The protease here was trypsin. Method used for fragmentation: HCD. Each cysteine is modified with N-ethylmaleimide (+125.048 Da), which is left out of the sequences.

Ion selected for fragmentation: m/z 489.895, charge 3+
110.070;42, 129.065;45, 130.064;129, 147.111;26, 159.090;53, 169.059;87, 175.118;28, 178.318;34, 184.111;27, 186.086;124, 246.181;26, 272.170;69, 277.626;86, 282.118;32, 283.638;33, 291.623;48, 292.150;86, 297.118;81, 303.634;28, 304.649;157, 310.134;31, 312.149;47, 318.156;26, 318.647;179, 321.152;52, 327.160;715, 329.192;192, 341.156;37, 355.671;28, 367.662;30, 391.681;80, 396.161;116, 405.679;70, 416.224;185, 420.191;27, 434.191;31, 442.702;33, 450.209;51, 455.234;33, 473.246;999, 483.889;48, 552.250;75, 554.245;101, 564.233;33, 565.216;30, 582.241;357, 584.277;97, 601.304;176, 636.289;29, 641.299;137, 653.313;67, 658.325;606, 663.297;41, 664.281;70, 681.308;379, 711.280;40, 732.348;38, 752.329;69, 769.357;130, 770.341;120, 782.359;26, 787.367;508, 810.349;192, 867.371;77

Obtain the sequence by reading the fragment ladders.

Precursor neutral mass is 1466.663 Da (m/z 489.895, charge state 3+).

y ions read from the C-terminal end; the starting point is water plus a proton (19.018):
y1 175.118: +156.100 = R
y2 272.170: +97.052 = P
y3 329.192: +57.022 = G
y4 416.224: +87.032 = S
y5 473.246: +57.022 = G
y6 601.304: +128.058 = Q
y7 658.325: +57.021 = G
y8 787.367: +129.042 = E
Going from the last y ion to the whole peptide (MH+): 680.30 = unidentified residues

b series, reading in from the N-terminus, initial value a proton (1.007):
b ion 282.118: +281.111 = unidentified residues
b ion 396.161: +114.043 = N
b ion 582.241: +186.080 = W
b ion 681.308: +99.067 = V
b ion 810.349: +129.041 = E
b ion 867.371: +57.022 = G

Reading, N- to C-terminus: {281.111}NWVEGQGSGPR (unresolved stretches are given as masses).

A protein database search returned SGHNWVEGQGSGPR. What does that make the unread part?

281.111: SGH, 281.112 by calculation
Its calculated mass is 1466.665 Da, and the precursor gives 1466.663.

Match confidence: 0.99
Interpreted peaks: {"175.12": "y1", "272.17": "y2", "329.19": "y3", "416.22": "y4", "473.25": "y5", "601.30": "y6", "658.33": "y7", "787.37": "y8", "282.12": "b3", "396.16": "b4", "582.24": "b5", "291.62": "b5^2", "681.31": "b6", "341.16": "b6^2", "810.35": "b7", "405.68": "b7^2", "867.37": "b8", "434.19": "b8^2", "455.23": "y5-H2O", "584.28": "y6-NH3", "292.15": "y6-H2O^2", "641.30": "y7-NH3", "321.15": "y7-NH3^2", "769.36": "y8-H2O", "770.34": "y8-NH3", "564.23": "b5-H2O", "565.22": "b5-NH3", "663.30": "b6-H2O", "664.28": "b6-NH3", "554.25": "a5", "653.31": "a6", "782.36": "a7", "483.89": "p-H2O^3", "186.09": "int(GQ)", "110.07": "imm. H", "159.09": "imm. W"}